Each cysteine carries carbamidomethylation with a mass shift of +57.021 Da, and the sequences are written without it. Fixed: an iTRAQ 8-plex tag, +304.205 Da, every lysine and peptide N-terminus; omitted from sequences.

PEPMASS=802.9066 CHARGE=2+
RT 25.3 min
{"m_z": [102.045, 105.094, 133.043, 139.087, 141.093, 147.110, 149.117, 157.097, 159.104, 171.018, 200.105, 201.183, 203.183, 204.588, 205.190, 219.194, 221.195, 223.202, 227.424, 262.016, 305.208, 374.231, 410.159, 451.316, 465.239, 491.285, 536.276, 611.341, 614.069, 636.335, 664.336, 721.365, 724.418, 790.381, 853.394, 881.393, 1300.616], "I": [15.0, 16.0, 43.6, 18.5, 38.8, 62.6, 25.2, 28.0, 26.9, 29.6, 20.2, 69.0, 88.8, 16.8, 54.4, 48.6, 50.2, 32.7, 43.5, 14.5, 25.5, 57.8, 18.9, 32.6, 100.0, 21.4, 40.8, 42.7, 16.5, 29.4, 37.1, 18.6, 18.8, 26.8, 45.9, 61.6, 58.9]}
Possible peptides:
* CAQGCICK | firm
PTMs: only the fixed ones | Theoretical neutral mass: 1603.8094 Da
Annotated peaks: 451.316 is y1 | 611.341 is y2 | 724.418 is y3 | 465.239 is b1 | 536.276 is b2 | 664.336 is b3 | 721.365 is b4 | 881.393 is b5 | 636.335 is a3 | 853.394 is a5 | 133.043 is Imm-C(cam) | 305.208 is intact tag

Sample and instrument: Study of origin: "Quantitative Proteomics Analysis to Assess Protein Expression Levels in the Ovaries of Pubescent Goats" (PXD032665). This sample is of Capra hircus origin. Conditions of this sample: strain: Anhui white goat; material: ovary; itraq mix: prepubertal and pubertal ovaries. The protease used was trypsin. MS used: Q Exactive HF.